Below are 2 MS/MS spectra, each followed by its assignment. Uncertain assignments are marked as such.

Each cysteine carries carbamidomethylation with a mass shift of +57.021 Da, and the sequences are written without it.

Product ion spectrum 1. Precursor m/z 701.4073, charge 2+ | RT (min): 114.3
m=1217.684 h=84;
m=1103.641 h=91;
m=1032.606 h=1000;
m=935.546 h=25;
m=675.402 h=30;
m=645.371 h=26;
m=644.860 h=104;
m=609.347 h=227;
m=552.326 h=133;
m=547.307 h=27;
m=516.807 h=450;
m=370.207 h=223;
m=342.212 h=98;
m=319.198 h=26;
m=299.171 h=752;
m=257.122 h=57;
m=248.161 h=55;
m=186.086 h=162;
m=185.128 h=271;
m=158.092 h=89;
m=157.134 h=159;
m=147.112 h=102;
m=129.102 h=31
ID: LANAPFLKVEATK
Confidence: 0.50
Runners-up: LANAPFIKVEATK 0.50
Mass alone cannot separate the I and L versions.
Measured neutral mass: 1400.800 Da
Annotation for the first candidate: {"1032.606": "y9", "299.171": "b3", "516.807": "y9++", "185.128": "b2", "609.347": "y11++", "370.207": "b4", "186.086": "internal-AN", "157.134": "a2", "552.326": "y10++", "644.860": "y12++", "147.112": "y1", "342.212": "a4", "1103.641": "y10", "158.092": "internal-AN-CO", "1217.684": "y11", "257.122": "internal-ANA", "248.161": "y2", "129.102": "y1-H2O", "675.402": "y6", "547.307": "y5", "319.198": "y3", "935.546": "y8"}

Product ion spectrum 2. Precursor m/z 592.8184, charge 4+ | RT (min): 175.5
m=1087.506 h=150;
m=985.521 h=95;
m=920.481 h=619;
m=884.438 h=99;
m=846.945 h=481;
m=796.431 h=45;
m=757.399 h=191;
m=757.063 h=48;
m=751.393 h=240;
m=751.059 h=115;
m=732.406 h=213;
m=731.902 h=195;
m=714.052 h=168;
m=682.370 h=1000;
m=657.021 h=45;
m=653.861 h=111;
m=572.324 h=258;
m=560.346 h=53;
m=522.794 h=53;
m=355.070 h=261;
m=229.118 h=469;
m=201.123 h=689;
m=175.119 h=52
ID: VEATKFTEVGYVGRDVESIIR
Confidence: 0.99
Elemental formula: C105H170N28O34 | Cleavages seen: 11 of 20 | Protein: ATP-dependent protease ATPase subunit HslU (hslU, Q88D27) | Protein positions: 80-100 | Measured neutral mass: 2367.244 Da
Annotation: {"682.370": "y12++", "201.123": "a2", "920.481": "y16++", "846.945": "y15++", "229.118": "b2", "572.324": "y10++", "732.406": "y13++ iso1", "731.902": "y13++", "714.052": "y19+++", "653.861": "y11++", "522.794": "y9++", "175.119": "y1", "757.063": "y20+++", "796.431": "y14++"}

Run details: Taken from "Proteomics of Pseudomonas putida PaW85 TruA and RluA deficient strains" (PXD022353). The sample originates from Pseudomonas putida KT2440. Cells grown in M9 glucose + casamino acids to mid-log (OD580 ~1.0); whole-cell proteome trypsin digested; label-free LC-MS/MS on Agilent 1200 nanoLC with LTQ Orbitrap XL; MaxQuant/Perseus quantification. Experimental condition: strain: PaW85 (KT2440 isogenic); material: whole cells; genotype: rluA deletion; medium: M9 glucose + casamino acids; time: mid-log phase. The digestion used trypsin. Instrument | LTQ Orbitrap XL.